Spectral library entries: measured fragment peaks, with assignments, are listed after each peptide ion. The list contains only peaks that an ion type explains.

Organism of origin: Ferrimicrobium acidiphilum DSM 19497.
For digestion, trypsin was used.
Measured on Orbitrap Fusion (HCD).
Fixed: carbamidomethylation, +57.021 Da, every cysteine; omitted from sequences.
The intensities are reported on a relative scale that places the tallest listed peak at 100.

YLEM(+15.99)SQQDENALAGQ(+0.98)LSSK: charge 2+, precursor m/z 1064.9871
```text
	691.366 Th / 100 = y7
	620.327 Th / 80 = y6
	1233.599 Th / 71 = y12
	1361.656 Th / 62 = y13
	1576.748 Th / 54 = y15
	1056.486 Th / 49 = precursor-NH3++
	434.262 Th / 43 = y4
	321.177 Th / 42 = y3
	804.451 Th / 41 = y8
	989.525 Th / 35 = y10
	553.236 Th / 30 = b4
	1344.625 Th / 24 = y13-NH3
	249.161 Th / 23 = a2
	1489.696 Th / 21 = y14
	896.391 Th / 21 = b7
	862.390 Th / 20 = y16++
	234.145 Th / 20 = y2
	406.198 Th / 20 = b3
	1118.580 Th / 20 = y11
	875.483 Th / 17 = y9
	1032.991 Th / 17 = precursor-CH4SO++
	640.276 Th / 16 = b5
	390.167 Th / 15 = LEM(+15.99) internal
```
Estimated confidence: 0.95